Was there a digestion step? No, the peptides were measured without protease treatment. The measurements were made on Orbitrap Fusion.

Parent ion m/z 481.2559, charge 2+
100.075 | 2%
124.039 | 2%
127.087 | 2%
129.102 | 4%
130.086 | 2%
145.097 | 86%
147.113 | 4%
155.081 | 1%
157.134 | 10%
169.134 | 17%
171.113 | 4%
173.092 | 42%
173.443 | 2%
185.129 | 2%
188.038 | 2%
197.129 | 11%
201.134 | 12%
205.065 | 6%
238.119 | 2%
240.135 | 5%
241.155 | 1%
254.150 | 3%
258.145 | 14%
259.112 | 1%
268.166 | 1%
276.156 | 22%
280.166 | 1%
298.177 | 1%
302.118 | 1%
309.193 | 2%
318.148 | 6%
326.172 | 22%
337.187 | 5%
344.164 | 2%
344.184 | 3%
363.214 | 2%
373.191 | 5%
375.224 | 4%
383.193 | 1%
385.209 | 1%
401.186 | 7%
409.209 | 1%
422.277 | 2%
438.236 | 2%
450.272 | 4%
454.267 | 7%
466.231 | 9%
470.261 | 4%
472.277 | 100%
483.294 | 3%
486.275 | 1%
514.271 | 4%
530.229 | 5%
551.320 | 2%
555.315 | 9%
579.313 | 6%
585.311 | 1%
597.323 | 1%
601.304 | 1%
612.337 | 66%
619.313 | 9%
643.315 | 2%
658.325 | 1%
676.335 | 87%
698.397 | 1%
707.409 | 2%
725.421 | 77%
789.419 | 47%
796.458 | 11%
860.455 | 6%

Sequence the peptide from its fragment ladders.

The precursor at m/z 481.2559 with charge 2+ has a neutral mass of 960.497 Da.

y series, C-terminal residue first, counted from water plus a proton (19.018):
y1 147.113: +128.095 = K
y2 276.156: +129.043 = E
y3 375.224: +99.068 = V
y4 472.277: +97.053 = P
y5 619.313: +147.036 = M(+15.99)
y6 676.335: +57.022 = G
y7 789.419: +113.084 = L/I
y8 860.455: +71.036 = A
Delta (MH+ - last y): 101.05 = T

It matches TAIGM[Oxidation]PVEK, which is 960.495 Da by calculation. The steps do not tell L from I, so the letters chosen there are not shown by the ladders.

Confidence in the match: 99%
Assigned peaks: 129.102 is y1-H2O, 130.086 is y1-NH3, 145.097 is a2, 147.113 is y1, 155.081 is b2-H2O, 157.134 is internal AI-CO, 169.134 is internal PV-CO, 171.113 is internal IG, 173.092 is b2, 185.129 is internal AI, 197.129 is internal PV, 205.065 is internal GM[Oxidation], 258.145 is y2-H2O, 268.166 is b3-H2O, 276.156 is y2, 302.118 is internal GM[Oxidation]P, 318.148 is internal IGM[Oxidation], 326.172 is internal PVE, 344.164 is internal M[Oxidation]PV, 375.224 is y3, 401.186 is internal GM[Oxidation]PV, 454.267 is y4-H2O, 472.277 is y4, 555.315 is y5-CH4SO, 601.304 is y5-H2O, 612.337 is y6-CH4SO, 619.313 is y5, 658.325 is y6-H2O, 676.335 is y6, 725.421 is y7-CH4SO, 789.419 is y7, 796.458 is y8-CH4SO, 860.455 is y8